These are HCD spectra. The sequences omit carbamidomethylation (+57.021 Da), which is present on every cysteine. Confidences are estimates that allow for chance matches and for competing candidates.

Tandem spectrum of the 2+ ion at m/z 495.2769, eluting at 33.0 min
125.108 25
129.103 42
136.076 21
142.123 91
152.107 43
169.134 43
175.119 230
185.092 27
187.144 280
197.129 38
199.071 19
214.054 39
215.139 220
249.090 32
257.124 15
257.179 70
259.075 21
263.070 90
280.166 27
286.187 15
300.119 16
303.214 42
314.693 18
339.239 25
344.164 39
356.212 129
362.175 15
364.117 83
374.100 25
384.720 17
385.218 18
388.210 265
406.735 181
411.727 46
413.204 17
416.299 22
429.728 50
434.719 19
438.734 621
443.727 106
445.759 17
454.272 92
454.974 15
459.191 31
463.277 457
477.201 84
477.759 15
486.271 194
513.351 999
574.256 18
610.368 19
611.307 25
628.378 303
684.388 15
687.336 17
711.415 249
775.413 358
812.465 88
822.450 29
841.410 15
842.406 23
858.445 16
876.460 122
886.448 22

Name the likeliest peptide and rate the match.
LTM(ox)DPIKR
Assignment confidence: 0.99

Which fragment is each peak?
y4 = 513.351, y7++ = 438.734, prec-CH4SO++ = 463.277, y6 = 775.413, y5 = 628.378, a2 = 187.144, y6++ = 388.210, y6-CH4SO = 711.415, y1 = 175.119, b2 = 215.139, prec-H2O++ = 486.271, y7-CH4SO++ = 406.735, y6-CH4SO++ = 356.212, y7 = 876.460, int(M(ox)D) = 263.070, y7-CH4SO = 812.465, b4 = 477.201, int(TM(ox)D) = 364.117, y4++ = 257.179, y7-H2O++ = 429.728, y2 = 303.214, b3-H2O = 344.164, b2-H2O = 197.129, int(TM(ox)) = 249.090, b4-H2O = 459.191, int(PIK) = 339.239, y3 = 416.299, y5-H2O = 610.368, y5++ = 314.693, b5 = 574.256, b6 = 687.336, b4-CH4SO = 413.204, y7-H2O = 858.445, b3 = 362.175, y2-NH3 = 286.187

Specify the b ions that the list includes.
b2, b3, b4, b5 and b6.

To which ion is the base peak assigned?
The ion y4 gives the peak at m/z 513.351; it corresponds to the last 4 residues (PIKR), charge 1+.

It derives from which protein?
Cyclin-dependent kinase 8 (CDK8, P49336), residues 316 to 323.